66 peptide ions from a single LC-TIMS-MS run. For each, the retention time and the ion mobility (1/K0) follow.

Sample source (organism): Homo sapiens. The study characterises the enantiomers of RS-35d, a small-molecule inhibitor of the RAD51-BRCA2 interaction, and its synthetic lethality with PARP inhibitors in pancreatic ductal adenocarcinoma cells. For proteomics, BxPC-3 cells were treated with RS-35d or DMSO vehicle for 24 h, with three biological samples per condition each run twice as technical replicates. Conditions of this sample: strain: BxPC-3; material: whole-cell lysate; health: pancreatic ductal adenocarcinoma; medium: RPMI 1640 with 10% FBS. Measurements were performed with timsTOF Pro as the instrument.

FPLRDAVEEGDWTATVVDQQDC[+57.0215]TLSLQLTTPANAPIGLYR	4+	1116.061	58.5	0.999
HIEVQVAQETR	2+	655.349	18.6	0.946
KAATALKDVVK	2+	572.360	14.6	0.931
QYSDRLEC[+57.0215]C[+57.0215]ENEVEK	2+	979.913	21.9	1.125
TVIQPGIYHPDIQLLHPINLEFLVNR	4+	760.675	53.0	1.035
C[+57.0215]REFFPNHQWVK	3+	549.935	25.6	0.833
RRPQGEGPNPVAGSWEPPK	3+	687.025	22.5	0.858
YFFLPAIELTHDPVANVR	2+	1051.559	50.4	1.309
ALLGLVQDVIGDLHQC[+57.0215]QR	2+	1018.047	53.6	1.236
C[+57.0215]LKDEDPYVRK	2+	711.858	15.7	0.997
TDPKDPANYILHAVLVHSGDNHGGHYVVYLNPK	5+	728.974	41.8	1.019
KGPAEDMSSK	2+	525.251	10.6	0.844
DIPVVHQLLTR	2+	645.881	39.3	0.984
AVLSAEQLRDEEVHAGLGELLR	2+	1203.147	41.6	1.314
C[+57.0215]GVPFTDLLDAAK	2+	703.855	46.9	1.012
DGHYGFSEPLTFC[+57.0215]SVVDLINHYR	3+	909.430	56.3	1.104
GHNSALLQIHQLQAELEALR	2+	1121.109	45.3	1.314
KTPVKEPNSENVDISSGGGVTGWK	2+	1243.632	26.4	1.251
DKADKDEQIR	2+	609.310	23.1	0.906
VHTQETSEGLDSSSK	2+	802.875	13.2	1.025
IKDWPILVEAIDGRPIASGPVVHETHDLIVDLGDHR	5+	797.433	49.1	1.055
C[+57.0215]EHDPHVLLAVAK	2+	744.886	23.8	1.064
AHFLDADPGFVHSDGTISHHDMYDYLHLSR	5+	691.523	38.4	0.947
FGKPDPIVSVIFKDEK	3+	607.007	37.4	0.950
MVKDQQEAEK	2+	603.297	9.9	0.921
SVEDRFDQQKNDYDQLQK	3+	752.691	24.2	0.949
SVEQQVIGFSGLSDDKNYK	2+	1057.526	35.6	1.241
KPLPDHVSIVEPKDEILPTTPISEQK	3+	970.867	34.9	1.025
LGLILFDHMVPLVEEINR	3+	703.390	57.6	0.873
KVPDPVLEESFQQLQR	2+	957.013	37.6	1.139
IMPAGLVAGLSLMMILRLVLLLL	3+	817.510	59.1	1.129
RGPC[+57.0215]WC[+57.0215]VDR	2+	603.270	18.9	0.887
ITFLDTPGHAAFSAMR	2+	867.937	38.6	1.105
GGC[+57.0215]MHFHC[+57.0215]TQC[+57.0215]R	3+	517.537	12.2	0.790
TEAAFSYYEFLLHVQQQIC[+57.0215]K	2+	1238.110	53.3	1.384
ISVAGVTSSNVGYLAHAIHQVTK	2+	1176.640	41.4	1.369
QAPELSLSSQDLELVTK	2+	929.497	43.2	1.216
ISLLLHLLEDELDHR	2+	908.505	52.1	1.187
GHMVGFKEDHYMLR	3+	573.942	23.3	0.851
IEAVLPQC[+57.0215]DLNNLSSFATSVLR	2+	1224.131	57.4	1.322
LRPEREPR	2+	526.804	7.4	0.858
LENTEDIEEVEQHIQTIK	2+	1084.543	38.3	1.276
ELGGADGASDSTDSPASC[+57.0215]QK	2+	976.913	18.5	1.123
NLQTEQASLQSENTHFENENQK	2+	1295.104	23.5	1.261
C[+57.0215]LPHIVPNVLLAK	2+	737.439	39.6	1.071
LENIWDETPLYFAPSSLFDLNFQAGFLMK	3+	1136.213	58.8	1.109
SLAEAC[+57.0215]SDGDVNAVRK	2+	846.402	19.2	1.143
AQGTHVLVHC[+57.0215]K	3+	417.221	8.5	0.726
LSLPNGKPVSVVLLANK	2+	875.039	39.6	1.145
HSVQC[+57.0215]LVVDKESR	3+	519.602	16.4	0.834
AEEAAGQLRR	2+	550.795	14.5	0.886
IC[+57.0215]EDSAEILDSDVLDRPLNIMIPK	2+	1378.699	52.1	1.380
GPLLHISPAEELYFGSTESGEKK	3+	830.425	38.4	1.076
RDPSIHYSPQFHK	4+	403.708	17.6	0.734
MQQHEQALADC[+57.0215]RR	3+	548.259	12.3	0.836
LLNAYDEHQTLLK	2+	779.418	29.5	1.079
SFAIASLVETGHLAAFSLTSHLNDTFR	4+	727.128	56.2	1.006
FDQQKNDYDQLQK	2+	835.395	19.1	1.059
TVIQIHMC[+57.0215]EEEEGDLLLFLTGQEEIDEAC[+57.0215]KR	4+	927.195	58.4	1.106
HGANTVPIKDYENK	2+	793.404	16.2	1.050
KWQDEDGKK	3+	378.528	9.3	0.693
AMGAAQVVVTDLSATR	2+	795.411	38.8	1.053
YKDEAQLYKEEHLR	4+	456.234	18.6	0.769
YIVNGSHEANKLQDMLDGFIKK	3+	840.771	41.2	1.078
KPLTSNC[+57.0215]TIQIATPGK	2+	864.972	25.3	1.101
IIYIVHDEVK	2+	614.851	26.2	0.958